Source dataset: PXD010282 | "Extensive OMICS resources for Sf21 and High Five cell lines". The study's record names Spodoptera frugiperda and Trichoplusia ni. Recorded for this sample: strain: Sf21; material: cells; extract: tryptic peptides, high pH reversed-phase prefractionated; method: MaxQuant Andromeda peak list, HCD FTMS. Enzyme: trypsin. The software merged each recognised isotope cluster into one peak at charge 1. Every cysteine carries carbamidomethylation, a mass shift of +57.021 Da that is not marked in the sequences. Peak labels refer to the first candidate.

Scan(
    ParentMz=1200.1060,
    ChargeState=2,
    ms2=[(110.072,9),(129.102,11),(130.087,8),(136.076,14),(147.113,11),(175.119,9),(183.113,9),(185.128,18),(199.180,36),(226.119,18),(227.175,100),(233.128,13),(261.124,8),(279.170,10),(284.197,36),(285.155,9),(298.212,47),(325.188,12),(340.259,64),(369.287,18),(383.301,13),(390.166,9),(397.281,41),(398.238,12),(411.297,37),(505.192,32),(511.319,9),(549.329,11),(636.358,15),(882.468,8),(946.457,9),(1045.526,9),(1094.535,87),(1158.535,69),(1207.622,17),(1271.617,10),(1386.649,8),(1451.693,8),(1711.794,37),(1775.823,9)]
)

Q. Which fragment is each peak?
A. 147.113 (y1), 549.329 (y5), 636.358 (y6), 946.457 (y8), 1158.535 (y10), 1271.617 (y11), 1386.649 (y12), 1775.823 (y15), 227.175 (b2), 340.259 (b3), 411.297 (b4), 129.102 (y1-H2O), 130.087 (y1-NH3), 1094.535 (y10-CH4SO), 1207.622 (y11-CH4SO), 1451.693 (y13-CH4SO), 199.180 (a2), 383.301 (a4), 185.128 (internal-LA), 233.128 (internal-PY-CO), 261.124 (internal-PY), 284.197 (internal-LAV), 285.155 (internal-AVN), 298.212 (internal-LLA), 390.166 (internal-PYE), 397.281 (internal-LLAV), 398.238 (internal-LAVN), 505.192 (internal-PYED), 136.076 (immonium Y)

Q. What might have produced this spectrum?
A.
#1 ILLAVNPYEDIPDM(+15.99)YSSTTIK - near certain